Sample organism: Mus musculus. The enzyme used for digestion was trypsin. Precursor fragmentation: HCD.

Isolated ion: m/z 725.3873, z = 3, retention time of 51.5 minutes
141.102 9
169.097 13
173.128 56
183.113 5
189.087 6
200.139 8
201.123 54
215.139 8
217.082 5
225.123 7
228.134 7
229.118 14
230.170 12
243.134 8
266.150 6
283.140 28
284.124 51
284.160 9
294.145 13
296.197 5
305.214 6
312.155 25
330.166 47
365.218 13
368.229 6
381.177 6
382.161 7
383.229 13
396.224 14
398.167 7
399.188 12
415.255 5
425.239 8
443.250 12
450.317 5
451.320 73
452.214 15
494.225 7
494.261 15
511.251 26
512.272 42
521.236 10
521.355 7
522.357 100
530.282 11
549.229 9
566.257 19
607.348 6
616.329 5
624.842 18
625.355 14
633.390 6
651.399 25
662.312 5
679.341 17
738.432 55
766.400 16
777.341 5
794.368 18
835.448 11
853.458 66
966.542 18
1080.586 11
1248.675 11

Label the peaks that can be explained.
451.320 = y1 +K[+304.2071], 522.357 = y2 +A, 651.399 = y3 +E, 738.432 = y4 +S, 853.458 = y5 +D, 966.542 = y6 +L, 1080.586 = y7 +N, 1248.675 = y9 +PA, 624.842 = y9++, 766.400 = y12++ +PAD, 201.123 = b2 +TV, 330.166 = b3 +E, 443.250 = b4 +L, 530.282 = b5 +S, 633.390 = y3-H2O, 835.448 = y5-H2O, 616.329 = y9-NH3++, 183.113 = b2-H2O, 312.155 = b3-H2O, 425.239 = b4-H2O, 512.272 = b5-H2O, 625.355 = b6-H2O, 173.128 = a2, 415.255 = a4, 141.102 = internal PA-CO, 169.097 = internal PA, 189.087 = internal SE-CO, 200.139 = internal NL-CO, 215.139 = internal EL-CO, 217.082 = internal SE, 225.123 = internal EL-H2O, 228.134 = internal NL, 229.118 = internal VE, 243.134 = internal EL, 283.140 = internal PAN, 284.124 = internal PAD, 381.177 = internal PADP, 396.224 = internal PANL, 398.167 = internal DPAN, 452.214 = internal PADPA, 511.251 = internal PANLD, 566.257 = internal PADPAN, 305.214 = intact tag

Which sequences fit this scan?
TVELSIPADPANLDSEAK[+304.2071], 0.99

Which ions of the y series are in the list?
y1, y2, y3, y4, y5, y6, y7, y9 and y12.